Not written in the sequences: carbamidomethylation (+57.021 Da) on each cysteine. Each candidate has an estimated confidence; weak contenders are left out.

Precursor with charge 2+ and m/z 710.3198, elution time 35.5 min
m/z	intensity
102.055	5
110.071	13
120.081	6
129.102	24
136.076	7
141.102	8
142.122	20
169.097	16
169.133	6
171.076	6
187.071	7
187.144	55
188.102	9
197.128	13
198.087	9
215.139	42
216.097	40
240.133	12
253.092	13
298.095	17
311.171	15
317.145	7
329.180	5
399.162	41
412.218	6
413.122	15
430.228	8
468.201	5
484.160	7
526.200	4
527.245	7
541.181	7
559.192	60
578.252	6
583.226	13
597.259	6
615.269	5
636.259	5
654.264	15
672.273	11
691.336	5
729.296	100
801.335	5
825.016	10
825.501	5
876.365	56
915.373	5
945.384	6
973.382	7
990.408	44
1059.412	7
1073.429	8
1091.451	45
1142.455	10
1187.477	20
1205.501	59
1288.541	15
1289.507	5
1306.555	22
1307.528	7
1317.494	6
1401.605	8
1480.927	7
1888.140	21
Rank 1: ITNTNFGICHDAG (confidence 0.99)
PTMs: only the fixed ones; Molecular formula: C59H90N18O21S; Calculated monoisotopic mass: 1418.6249 Da; Error: +0.1 ppm; Matched intensity: 77%; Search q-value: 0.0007; Taxon: Homo sapiens; Observed mass: 1418.625 Da; Order not shown by the fragments: H10-G13
Annotated peaks: 729.296 (y7); 559.192 (y5); 1205.501 (y11); 876.365 (y8); 187.144 (a2); 1091.451 (y10); 990.408 (y9); 215.139 (b2); 399.162 (y4); 216.097 (internal TN); 1306.555 (y12); 1187.477 (y11-H2O); 298.095 (internal CH); 413.122 (internal CHD); 311.171 (b3-H2O); 1288.541 (y12-H2O); 654.264 (y6-H2O); 197.128 (b2-H2O); 110.071 (immonium H); 253.092 (internal HD); 672.273 (y6); 188.102 (internal TN-CO); 198.087 (internal TN-H2O); 430.228 (b4); 317.145 (internal TNT); 187.071 (internal DA); 484.160 (internal CHDA); 973.382 (y9-NH3); 541.181 (y5-H2O); 527.245 (b5-NH3); 120.081 (immonium F); 412.218 (b4-H2O); 1289.507 (y12-NH3); 329.180 (b3); 691.336 (b6); 468.201 (internal GICH)

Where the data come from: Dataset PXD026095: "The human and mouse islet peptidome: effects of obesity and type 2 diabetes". The study covers Homo sapiens and Mus musculus. Undigested sample; no protease applied. Instrument of acquisition: Q Exactive.